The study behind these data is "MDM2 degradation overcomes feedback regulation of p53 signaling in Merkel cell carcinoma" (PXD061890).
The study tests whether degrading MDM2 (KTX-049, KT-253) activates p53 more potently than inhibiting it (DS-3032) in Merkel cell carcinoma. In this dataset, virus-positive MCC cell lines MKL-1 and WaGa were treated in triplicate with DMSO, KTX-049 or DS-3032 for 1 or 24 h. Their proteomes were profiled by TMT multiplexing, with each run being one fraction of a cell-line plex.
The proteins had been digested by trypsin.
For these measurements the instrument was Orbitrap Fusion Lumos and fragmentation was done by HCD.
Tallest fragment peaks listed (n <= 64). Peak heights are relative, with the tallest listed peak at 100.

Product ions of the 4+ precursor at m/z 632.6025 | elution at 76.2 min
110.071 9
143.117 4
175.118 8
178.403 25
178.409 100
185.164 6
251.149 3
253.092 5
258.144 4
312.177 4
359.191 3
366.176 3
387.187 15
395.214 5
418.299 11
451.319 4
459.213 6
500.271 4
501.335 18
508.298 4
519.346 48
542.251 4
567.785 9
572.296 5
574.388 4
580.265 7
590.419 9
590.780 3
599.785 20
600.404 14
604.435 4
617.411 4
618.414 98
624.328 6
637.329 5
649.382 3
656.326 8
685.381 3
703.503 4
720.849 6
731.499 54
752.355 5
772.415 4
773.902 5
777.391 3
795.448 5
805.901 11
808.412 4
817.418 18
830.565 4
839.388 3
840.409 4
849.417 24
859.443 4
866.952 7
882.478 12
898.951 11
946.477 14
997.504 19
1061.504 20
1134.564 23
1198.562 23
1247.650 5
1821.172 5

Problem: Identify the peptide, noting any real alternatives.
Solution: (tmtpro)-LTVLVSGLEIHDSSSLLM(ox)HR
Conf.: 0.99

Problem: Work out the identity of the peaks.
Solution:
110.071,imm. H
175.118,y1+
251.149,IH internal
253.092,HD internal
258.144,y6+++
312.177,y2+
366.176,IHD internal
387.187,SGLE internal
395.214,y3-CH4SO+
418.299,b1+
459.213,y3+
501.335,b2-H2O+
508.298,y4-CH4SO+
519.346,b2+
567.785,y10-CH4SO++
572.296,y4+
590.419,a3+
590.780,y10-H2O++
599.785,y10++
600.404,b3-H2O+
618.414,b3+
624.328,y11-CH4SO++
637.329,y17+++
656.326,y11++
685.381,y5+
703.503,a4+
720.849,y12++
731.499,b4+
772.415,y6+
773.902,y14-CH4SO++
777.391,y13++
795.448,y7-CH4SO+
805.901,y14++
817.418,y15-CH4SO++
830.565,b5+
840.409,y15-H2O++
849.417,y15++
859.443,y7+
866.952,y16-CH4SO++
882.478,y8-CH4SO+
898.951,y16++
946.477,y8+
997.504,y9-CH4SO+
1061.504,y9+
1134.564,y10-CH4SO+
1198.562,y10+
1247.650,y11-CH4SO+

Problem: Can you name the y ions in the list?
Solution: y1, y2, y3, y4, y5, y6, y7, y8, y9, y10, y11, y12, y13, y14, y15, y16 and y17.

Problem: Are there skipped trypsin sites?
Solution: No missed cleavages.